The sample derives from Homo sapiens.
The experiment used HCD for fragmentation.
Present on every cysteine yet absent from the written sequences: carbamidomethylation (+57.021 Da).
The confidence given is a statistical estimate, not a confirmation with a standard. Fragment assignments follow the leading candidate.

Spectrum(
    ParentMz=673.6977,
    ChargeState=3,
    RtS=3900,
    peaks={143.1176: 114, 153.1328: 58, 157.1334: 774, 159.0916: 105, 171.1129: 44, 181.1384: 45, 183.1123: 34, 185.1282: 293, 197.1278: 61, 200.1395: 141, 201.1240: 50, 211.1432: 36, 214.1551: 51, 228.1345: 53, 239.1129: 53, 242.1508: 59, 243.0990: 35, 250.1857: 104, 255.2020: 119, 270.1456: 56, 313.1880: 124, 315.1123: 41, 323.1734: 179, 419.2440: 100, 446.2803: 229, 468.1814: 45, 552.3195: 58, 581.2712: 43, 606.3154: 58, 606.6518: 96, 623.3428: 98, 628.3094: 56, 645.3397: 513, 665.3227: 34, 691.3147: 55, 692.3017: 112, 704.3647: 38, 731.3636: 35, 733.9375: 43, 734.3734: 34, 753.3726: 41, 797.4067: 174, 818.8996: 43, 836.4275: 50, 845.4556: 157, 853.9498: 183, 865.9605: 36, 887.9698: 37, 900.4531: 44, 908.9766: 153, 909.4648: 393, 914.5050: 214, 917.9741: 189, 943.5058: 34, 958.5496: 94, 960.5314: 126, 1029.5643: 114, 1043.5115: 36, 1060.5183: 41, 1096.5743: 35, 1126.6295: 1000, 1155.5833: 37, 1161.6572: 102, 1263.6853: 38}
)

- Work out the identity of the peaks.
  - y3, 419.24
- y5, 645.34
- y5++, 323.17
- y7, 845.46
- y10, 1126.63
- y11, 1263.69
- y14++, 797.41
- y15++, 853.95
- y16++, 917.97
- b2, 185.13
- b3, 313.19
- y5-NH3, 628.31
- y11-H2O++, 623.34
- y16-H2O++, 908.98
- y16-NH3++, 909.46
- a2, 157.13
- internal-LS-H2O, 183.11
- internal-LN-CO, 200.14
- internal-LS, 201.12
- internal-IP, 211.14
- internal-IQ-CO, 214.16
- internal-LN, 228.13
- internal-TH, 239.11
- internal-IQ, 242.15
- internal-NDTH, 468.18

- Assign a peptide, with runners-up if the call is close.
  AIQLNDTHPALSIPELMR
P(correct): 99%